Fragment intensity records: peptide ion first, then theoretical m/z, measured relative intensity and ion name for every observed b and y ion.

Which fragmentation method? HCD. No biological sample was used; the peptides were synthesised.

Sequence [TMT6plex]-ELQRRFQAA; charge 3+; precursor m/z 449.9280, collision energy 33
161.092 40 y2
359.213 60 b1
472.297 20 b2
495.286 40 y8(2+)
530.317 100 b6(2+)

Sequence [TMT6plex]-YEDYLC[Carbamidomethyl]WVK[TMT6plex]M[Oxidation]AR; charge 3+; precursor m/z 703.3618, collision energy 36
175.119 35 y1
246.156 12 y2
393.234 12 b1
522.276 12 b2
637.303 100 b3
736.391 12 y9(2+)
800.366 53 b4
858.447 24 b9(2+)
913.450 47 b5
967.483 6 b11(2+)
1073.481 35 b6
1259.560 12 b7
1358.629 12 b8

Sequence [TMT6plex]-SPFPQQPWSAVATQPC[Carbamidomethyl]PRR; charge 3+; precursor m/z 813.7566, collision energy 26
175.119 11 y1
317.202 35 b1
343.182 7 y5(2+)
561.323 23 b3
578.306 3 y10(2+)
621.822 3 y11(2+)
685.356 10 y5
763.388 26 y13(2+)
786.435 12 b5
827.418 6 y14(2+)
914.493 43 b6
939.973 26 y16(2+)
985.500 6 y8
1013.507 4 y17(2+)
1062.034 100 y18(2+)
1084.568 4 y9
1133.075 21 b18(2+)
1155.605 5 y10
1454.763 3 b11
1525.800 3 b12

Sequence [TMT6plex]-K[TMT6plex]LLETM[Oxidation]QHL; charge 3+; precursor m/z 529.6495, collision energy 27
132.102 2 y1
269.161 74 y2
294.218 11 b1(2+)
350.760 11 b2(2+)
397.219 4 y3
407.302 15 b3(2+)
471.823 26 b4(2+)
522.347 20 b5(2+)
595.865 50 b6(2+)
645.302 4 y5
659.894 100 b7(2+)
728.423 7 b8(2+)

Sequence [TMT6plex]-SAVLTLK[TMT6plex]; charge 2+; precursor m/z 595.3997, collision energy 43
317.202 46 b1
376.276 65 y1
388.239 93 b2
487.308 100 b3
489.360 40 y2
590.407 50 y3
600.392 65 b4
701.440 40 b5
703.492 42 y4
802.560 12 y5
814.524 11 b6
873.597 11 y6

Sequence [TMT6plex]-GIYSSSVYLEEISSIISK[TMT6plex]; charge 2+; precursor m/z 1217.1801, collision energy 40
287.192 82 b1
376.276 78 y1
400.276 77 b2
463.308 100 y2
563.339 59 b3
576.392 65 y3
650.371 46 b4
689.476 19 y4
737.403 41 b5
776.508 23 y5
824.435 94 b6
863.540 44 y6
923.504 89 b7
976.624 17 y7
1086.567 78 b8
1105.667 16 y8
1199.651 41 b9
1234.709 18 y9
1328.694 32 b10
1347.793 13 y10
1457.736 31 b11
1510.857 12 y11
1570.820 10 b12
1609.925 4 y12

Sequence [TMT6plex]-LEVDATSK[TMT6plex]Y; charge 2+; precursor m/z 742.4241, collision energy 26
343.254 29 b1
472.297 45 b2
539.339 7 y2
571.365 18 b3
626.371 13 y3
651.887 95 b8(2+)
686.392 100 b4
727.419 26 y4
757.429 11 b5
798.456 99 y5
858.477 15 b6
913.483 41 y6
1012.551 40 y7
1141.594 57 y8

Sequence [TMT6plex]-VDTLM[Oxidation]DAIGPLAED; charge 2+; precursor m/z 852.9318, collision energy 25
263.087 2 y2
329.239 2 b1
334.124 9 y3
444.266 3 b2
544.261 25 y5
601.283 60 y6
658.397 5 b4
714.367 8 y7
805.433 4 b5
920.460 11 b6
991.497 35 b7
1104.581 100 b8
1161.602 43 b9
1371.739 4 b11
1442.776 3 b12

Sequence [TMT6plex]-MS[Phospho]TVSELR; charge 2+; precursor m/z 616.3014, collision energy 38
175.119 51 y1
288.203 100 y2
361.211 20 b1
417.246 3 y3
504.278 9 y4
528.209 2 b2
603.346 5 y5
629.257 1 b3
704.394 12 y6
728.325 3 b4
944.400 2 b6

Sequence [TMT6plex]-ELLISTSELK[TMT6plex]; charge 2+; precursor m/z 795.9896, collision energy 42
359.213 100 b1
376.276 36 y1
472.297 93 b2
489.360 23 y2
585.381 77 b3
618.402 7 y3
698.465 23 b4
705.434 12 y4
785.497 10 b5
806.482 9 y5
886.545 3 b6
893.514 20 y6
973.577 3 b7
1006.598 10 y7
1102.619 5 b8
1119.682 5 y8
1215.703 1 b9
1232.766 3 y9

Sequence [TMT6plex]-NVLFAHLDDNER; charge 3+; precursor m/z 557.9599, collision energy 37
175.119 28 y1
304.162 3 y2
344.213 22 b1
418.204 42 y3
443.282 69 b2
449.704 35 y7(2+)
456.269 16 b6(2+)
485.223 3 y8(2+)
512.811 3 b7(2+)
533.231 37 y4
556.366 93 b3
570.324 5 b8(2+)
627.838 6 b9(2+)
648.258 72 y5
684.859 3 b10(2+)
703.434 93 b4
749.380 1 b11(2+)
761.342 100 y6
774.471 95 b5
898.401 28 y7
911.530 2 b6
969.438 14 y8
1116.507 9 y9
1229.591 2 y10